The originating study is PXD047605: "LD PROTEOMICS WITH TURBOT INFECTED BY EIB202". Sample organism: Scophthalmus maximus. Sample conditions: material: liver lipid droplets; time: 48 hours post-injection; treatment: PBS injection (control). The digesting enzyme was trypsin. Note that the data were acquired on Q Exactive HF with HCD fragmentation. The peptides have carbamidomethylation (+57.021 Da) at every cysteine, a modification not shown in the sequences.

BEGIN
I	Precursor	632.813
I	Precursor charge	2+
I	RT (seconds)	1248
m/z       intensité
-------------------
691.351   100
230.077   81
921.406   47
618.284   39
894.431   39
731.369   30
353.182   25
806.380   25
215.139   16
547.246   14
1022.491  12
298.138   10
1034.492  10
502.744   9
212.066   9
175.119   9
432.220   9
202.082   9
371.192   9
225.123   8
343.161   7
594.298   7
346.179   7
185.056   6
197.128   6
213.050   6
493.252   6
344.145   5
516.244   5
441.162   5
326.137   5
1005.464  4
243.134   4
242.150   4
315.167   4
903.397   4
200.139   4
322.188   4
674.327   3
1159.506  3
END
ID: ELQYLADQER (confidence 0.99)
Modifications: none
Molecular formula: C54H85N15O20
Monoisotopic mass: 1263.6095 Da
Bond coverage: 7 of 9
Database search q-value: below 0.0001
Residues whose order the peaks leave open: E1-L2, Q8-E9
Peak assignments: 175.119: y1; 215.139: a2; 225.123: b2-H2O; 243.134: b2; 353.182: b3-H2O; 371.192: b3; 432.220: y3; 502.744: y8-H2O++; 516.244: b4-H2O; 547.246: y4; 618.284: y5; 731.369: y6; 894.431: y7; 1005.464: y8-NH3; 1022.491: y8
Apparently also in the isolation window: DNIDDPTGNFR (2+, m/z 632.28): 230.077: b2; 322.188: y2; 343.161: b3; 493.252: y4; 594.298: y5; 691.351: y6; 806.380: y7; 921.406: y8; 1034.492: y9